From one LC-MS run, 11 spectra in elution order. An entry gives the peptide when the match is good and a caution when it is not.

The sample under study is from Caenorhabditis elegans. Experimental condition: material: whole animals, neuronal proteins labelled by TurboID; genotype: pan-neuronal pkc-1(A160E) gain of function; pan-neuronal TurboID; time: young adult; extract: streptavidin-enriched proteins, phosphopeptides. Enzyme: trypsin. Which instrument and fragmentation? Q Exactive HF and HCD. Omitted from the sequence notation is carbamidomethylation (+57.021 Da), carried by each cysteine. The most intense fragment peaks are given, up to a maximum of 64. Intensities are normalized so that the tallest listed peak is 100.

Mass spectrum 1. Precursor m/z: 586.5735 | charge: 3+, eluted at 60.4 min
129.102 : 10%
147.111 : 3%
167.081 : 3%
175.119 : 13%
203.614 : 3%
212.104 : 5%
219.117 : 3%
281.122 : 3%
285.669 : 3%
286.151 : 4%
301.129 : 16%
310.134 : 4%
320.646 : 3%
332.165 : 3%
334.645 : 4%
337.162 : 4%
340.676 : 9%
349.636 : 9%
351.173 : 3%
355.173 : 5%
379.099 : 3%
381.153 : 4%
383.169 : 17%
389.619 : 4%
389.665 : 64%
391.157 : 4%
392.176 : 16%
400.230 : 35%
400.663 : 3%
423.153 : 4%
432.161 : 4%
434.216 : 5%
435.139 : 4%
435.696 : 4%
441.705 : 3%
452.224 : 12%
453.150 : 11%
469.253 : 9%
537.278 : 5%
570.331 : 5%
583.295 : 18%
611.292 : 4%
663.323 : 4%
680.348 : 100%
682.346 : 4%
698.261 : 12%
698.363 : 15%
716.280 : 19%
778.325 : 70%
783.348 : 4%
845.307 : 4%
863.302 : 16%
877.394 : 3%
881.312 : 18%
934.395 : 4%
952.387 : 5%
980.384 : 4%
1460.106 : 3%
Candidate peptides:
1. ERS(+79.97)PPSM(+15.99)VPNS(+79.97)PQR: 0.99
Peaks accounted for: [(175.119, "y1"), (400.230, "y3"), (778.325, "y6"), (389.665, "y6++"), (877.394, "y7"), (286.151, "b2"), (453.150, "b3"), (980.384, "b8"), (469.253, "y4-H3PO4"), (583.295, "y5-H3PO4"), (680.348, "y6-H3PO4"), (340.676, "y6-H3PO4++"), (381.153, "y6-NH3++"), (355.173, "b3-H3PO4"), (435.139, "b3-H2O"), (452.224, "b4-H3PO4"), (716.280, "b6-H2O"), (783.348, "b7-H3PO4"), (392.176, "b7-H3PO4++"), (432.161, "b7-H2O++"), (441.705, "b8-H3PO4++"), (212.104, "int. PN"), (379.099, "int. PNS(+79.97)")]

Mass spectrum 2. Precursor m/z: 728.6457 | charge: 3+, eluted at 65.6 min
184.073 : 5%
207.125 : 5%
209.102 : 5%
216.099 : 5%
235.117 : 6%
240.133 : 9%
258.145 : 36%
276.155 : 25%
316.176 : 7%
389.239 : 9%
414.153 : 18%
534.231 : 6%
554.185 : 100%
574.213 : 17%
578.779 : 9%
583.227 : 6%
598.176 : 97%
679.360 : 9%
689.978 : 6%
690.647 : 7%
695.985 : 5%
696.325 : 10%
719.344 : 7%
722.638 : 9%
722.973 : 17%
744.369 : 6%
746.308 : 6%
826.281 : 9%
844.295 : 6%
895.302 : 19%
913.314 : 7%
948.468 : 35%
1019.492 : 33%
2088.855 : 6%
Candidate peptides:
1. EERS(+79.97)FDSPHASEQSQIEK: 0.80
2. EERSFDS(+79.97)PHASEQSQIEK: 0.10
Peaks accounted for, taking the likeliest candidate: [(276.155, "y2"), (389.239, "y3"), (948.468, "y8"), (1019.492, "y9"), (578.779, "y10++"), (844.295, "b6"), (583.227, "b9++"), (258.145, "y2-H2O"), (719.344, "y13-H2O++"), (746.308, "b6-H3PO4"), (826.281, "b6-H2O"), (913.314, "b7-H2O"), (534.231, "b9-H3PO4++"), (574.213, "b9-H2O++"), (695.985, "precursor-H3PO4+++"), (722.638, "precursor-H2O+++"), (722.973, "precursor-NH3+++"), (207.125, "int. PH-CO"), (209.102, "int. HA"), (216.099, "int. QS"), (235.117, "int. PH"), (696.325, "precursor-H3PO4+++ M+1")]

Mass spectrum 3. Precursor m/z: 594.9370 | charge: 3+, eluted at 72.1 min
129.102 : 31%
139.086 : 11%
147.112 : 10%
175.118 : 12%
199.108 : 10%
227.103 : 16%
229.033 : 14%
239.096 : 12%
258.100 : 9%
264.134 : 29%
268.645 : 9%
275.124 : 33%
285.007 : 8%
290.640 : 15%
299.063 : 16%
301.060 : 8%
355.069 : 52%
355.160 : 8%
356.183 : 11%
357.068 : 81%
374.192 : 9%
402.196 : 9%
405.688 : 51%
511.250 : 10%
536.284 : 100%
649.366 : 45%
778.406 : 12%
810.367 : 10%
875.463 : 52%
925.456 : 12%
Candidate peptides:
1. HHVHS(+79.97)ETPELPYTR: 0.85
2. HHVHSET(+79.97)PELPYTR: 0.10
Peaks accounted for, taking the likeliest candidate: [(175.118, "y1"), (536.284, "y4"), (268.645, "y4++"), (649.366, "y5"), (778.406, "y6"), (875.463, "y7"), (275.124, "b2"), (374.192, "b3"), (511.250, "b4"), (356.183, "b3-H2O"), (290.640, "b5-H3PO4++"), (355.160, "b6-H3PO4++"), (810.367, "b7-H3PO4"), (405.688, "b7-H3PO4++"), (199.108, "int. TP"), (227.103, "int. PE")]

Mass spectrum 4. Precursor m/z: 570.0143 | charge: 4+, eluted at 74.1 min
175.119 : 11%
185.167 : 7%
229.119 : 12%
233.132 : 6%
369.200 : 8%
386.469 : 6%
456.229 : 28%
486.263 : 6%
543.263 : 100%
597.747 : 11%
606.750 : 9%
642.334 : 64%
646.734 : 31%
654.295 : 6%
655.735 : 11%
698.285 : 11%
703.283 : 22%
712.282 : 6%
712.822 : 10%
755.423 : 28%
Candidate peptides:
1. M(+15.99)LKGNS(+79.97)HEDDSIVIVSSGHR: 0.55
2. M(+15.99)LKGNSHEDDS(+79.97)IVIVSSGHR: 0.35
Peaks accounted for, taking the likeliest candidate: [(175.119, "y1"), (369.200, "y3"), (456.229, "y4"), (543.263, "y5"), (642.334, "y6"), (755.423, "y7"), (655.735, "b11++"), (712.282, "b12++"), (606.750, "b11-H3PO4++"), (646.734, "b11-H2O++"), (703.283, "b12-H2O++"), (712.822, "b13-H3PO4++"), (233.132, "a2")]

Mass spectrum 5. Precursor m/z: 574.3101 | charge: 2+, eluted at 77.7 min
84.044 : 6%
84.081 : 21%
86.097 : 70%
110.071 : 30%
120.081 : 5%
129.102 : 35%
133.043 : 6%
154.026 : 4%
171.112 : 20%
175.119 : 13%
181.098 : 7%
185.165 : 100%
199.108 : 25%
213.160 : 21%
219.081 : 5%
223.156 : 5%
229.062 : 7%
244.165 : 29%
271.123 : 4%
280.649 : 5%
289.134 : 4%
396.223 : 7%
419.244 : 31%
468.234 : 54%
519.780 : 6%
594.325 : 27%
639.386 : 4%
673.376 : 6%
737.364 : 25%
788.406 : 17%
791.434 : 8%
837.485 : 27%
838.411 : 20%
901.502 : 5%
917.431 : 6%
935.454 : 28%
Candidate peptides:
1. VIPTAQLT(+79.97)PK: 0.90
Peaks accounted for: [(244.165, "y2"), (737.364, "y6"), (838.411, "y7"), (935.454, "y8"), (468.234, "y8++"), (213.160, "b2"), (129.102, "y1-H2O"), (639.386, "y6-H3PO4"), (837.485, "y8-H3PO4"), (419.244, "y8-H3PO4++"), (185.165, "a2"), (171.112, "int. PT-CO"), (181.098, "int. PT-H2O"), (199.108, "int. PT"), (84.044, "immonium Q-NH3"), (84.081, "immonium K-NH3"), (86.097, "immonium L/I")]

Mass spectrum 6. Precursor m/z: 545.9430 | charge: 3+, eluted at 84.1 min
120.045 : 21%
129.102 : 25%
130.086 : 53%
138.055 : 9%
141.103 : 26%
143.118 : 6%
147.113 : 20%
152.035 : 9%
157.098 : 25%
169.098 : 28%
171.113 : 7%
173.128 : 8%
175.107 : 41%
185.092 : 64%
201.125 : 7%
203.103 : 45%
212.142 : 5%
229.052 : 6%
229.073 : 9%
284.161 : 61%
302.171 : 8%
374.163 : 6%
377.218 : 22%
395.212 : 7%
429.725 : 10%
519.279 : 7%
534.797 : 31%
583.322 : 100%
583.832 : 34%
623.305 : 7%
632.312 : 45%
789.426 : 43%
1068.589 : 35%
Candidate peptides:
1. TTVAPPLS(+79.97)PPRYEK: 0.99
Peaks accounted for: [(147.113, "y1"), (789.426, "y6"), (632.312, "y10++"), (203.103, "b2"), (302.171, "b3"), (129.102, "y1-H2O"), (130.086, "y1-NH3"), (429.725, "y7-H3PO4++"), (1068.589, "y9-H3PO4"), (534.797, "y9-H3PO4++"), (583.322, "y10-H3PO4++"), (623.305, "y10-H2O++"), (185.092, "b2-H2O"), (284.161, "b3-H2O"), (175.107, "a2"), (141.103, "int. AP-CO"), (143.118, "int. VA-CO"), (169.098, "int. AP"), (171.113, "int. VA"), (173.128, "int. TV-CO"), (201.125, "int. TV")]

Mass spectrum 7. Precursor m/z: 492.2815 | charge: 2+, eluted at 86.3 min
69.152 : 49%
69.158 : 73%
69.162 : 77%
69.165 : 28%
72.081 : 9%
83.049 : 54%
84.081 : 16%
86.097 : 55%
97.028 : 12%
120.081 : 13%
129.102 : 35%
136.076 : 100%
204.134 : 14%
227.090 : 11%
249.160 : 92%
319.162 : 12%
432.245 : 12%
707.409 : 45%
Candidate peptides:
1. YIFKIDGK: 0.99
Peaks accounted for: [(204.134, "y2"), (319.162, "y3"), (432.245, "y4"), (707.409, "y6"), (129.102, "y1-H2O"), (249.160, "a2"), (84.081, "immonium K-NH3"), (86.097, "immonium L/I"), (120.081, "immonium F"), (136.076, "immonium Y")]

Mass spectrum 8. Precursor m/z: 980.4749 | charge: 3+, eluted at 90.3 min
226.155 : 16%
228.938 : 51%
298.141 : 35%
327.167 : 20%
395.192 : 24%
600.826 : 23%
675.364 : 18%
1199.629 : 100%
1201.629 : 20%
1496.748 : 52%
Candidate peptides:
1. SAAPAPEPKT(+79.97)PTNTPAEPAEQVQEITGK: 0.35
2. SAAPAPEPKTPTNT(+79.97)PAEPAEQVQEITGK: 0.15
3. SAAPAPEPKTPT(+79.97)NTPAEPAEQVQEITGK: 0.05
Peaks accounted for, taking the likeliest candidate: [(675.364, "y6"), (1199.629, "y11"), (1496.748, "y14"), (327.167, "b4"), (226.155, "int. PK"), (298.141, "int. APE"), (395.192, "int. PAPE")]

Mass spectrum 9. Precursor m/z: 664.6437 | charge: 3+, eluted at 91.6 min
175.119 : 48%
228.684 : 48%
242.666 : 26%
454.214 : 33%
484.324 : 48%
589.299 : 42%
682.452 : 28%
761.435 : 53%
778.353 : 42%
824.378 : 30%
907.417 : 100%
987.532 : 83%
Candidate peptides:
1. HRENTWT(+79.97)PENYPIVR: 0.85
Peaks accounted for: [(175.119, "y1"), (484.324, "y4"), (242.666, "y4++"), (761.435, "y6"), (987.532, "y8"), (824.378, "b6"), (907.417, "b7-H3PO4"), (454.214, "b7-H3PO4++")]

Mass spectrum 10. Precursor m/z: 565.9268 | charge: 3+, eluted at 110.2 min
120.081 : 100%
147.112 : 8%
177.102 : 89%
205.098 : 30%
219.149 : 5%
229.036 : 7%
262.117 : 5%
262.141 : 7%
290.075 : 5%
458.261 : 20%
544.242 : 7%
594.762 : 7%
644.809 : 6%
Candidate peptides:
1. GFGFITFVDPS(+79.97)SVDK: 0.40
2. GFGFITFVDPSS(+79.97)VDK: 0.35
3. GFGFIT(+79.97)FVDPSSVDK: 0.15
Peaks accounted for, taking the likeliest candidate: [(147.112, "y1"), (262.141, "y2"), (205.098, "b2"), (262.117, "b3"), (177.102, "a2"), (120.081, "immonium F")]

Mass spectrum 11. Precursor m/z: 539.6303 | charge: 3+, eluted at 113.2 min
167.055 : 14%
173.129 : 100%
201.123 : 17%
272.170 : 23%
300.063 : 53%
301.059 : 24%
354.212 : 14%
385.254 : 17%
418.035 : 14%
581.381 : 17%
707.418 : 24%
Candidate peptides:
1. TVLAQSLVGS(+79.97)PVLPR: 0.90
Peaks accounted for: [(272.170, "y2"), (385.254, "y3"), (581.381, "y5"), (201.123, "b2"), (707.418, "y7-H3PO4"), (354.212, "y7-H3PO4++"), (173.129, "a2")]